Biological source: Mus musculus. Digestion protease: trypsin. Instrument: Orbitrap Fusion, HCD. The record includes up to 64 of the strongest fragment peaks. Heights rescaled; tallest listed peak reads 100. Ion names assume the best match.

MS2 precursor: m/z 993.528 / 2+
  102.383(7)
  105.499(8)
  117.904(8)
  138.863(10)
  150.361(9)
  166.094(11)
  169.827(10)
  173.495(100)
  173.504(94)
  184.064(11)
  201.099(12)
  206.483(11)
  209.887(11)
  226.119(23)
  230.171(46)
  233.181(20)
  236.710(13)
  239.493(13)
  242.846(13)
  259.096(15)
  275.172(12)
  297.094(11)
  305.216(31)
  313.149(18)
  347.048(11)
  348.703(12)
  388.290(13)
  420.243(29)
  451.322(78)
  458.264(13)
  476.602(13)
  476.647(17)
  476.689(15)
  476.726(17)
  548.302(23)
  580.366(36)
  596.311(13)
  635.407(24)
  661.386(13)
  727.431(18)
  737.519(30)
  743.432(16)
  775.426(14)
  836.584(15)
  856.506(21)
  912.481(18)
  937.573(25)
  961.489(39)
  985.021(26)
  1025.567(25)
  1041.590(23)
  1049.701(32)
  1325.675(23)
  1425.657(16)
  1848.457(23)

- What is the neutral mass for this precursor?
  1985.041 Da, found by subtracting 1.00728 from the m/z and multiplying the difference by 2.

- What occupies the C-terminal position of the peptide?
  Lysine, symbol K.

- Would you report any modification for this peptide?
  Yes, it carries a TMTpro tag on the N-terminus and a TMTpro tag on K12.

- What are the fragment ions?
  305.216 -> tag ion, 420.243 -> b1, 451.322 -> y1, 548.302 -> b2, 580.366 -> y2, 661.386 -> b3, 775.426 -> b4, 912.481 -> y5, 961.489 -> b6, 985.021 -> precursor-NH3++, 1025.567 -> y6, 1325.675 -> y9

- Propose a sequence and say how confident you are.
  [+304.2071]-DQLNADLNSMEK[+304.2071], firm

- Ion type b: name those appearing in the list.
  b1, b2, b3, b4 and b6.